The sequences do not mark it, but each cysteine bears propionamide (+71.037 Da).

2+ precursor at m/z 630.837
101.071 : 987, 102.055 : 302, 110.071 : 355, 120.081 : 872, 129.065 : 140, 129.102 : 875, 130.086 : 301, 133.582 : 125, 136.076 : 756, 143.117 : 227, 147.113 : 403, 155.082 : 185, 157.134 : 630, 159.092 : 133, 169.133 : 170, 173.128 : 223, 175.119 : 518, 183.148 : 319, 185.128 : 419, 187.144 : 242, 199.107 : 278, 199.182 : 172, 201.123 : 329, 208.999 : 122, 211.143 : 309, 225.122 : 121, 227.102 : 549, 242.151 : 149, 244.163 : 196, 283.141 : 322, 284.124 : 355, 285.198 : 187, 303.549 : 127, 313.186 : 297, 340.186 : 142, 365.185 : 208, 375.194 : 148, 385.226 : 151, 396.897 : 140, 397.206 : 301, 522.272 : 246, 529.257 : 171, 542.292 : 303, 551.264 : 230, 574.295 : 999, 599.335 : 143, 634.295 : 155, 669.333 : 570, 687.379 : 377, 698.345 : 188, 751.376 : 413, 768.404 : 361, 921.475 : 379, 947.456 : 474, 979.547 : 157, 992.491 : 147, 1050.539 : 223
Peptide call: LPEGISIWAM[+15.9949]K - 0.99
Formula: C58H93N13O16S
Bond coverage: 8 of 10
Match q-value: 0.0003
Observed mass: 1259.659 Da
Residues whose order the peaks leave open: S6-I7, A9-M10
Fragment matches: 147.113 (y1 +K); 365.185 (y3 +AM[+15.9949]); 551.264 (y4 +W); 751.376 (y6 +SI); 921.475 (y8 +GI); 1050.539 (y9 +E); 574.295 (y10(2+) +P); 211.143 (b2 +LP); 340.186 (b3 +E); 397.206 (b4 +G); 129.102 (y1-H2O); 130.086 (y1-NH3); 687.379 (y6-CH4SO); 542.292 (y10-CH4SO(2+)); 183.148 (a2); 284.124 (int(PEG)); 102.055 (immonium E); 159.092 (immonium W)

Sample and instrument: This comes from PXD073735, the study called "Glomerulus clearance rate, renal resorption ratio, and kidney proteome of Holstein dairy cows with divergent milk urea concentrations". Taxonomy: Bos taurus. Recorded for this sample: strain: German Holstein; material: kidney cortex and medulla; medium: total mixed ration, 15% crude protein. Proteins were digested with trypsin. Spectrometer: Q Exactive HF.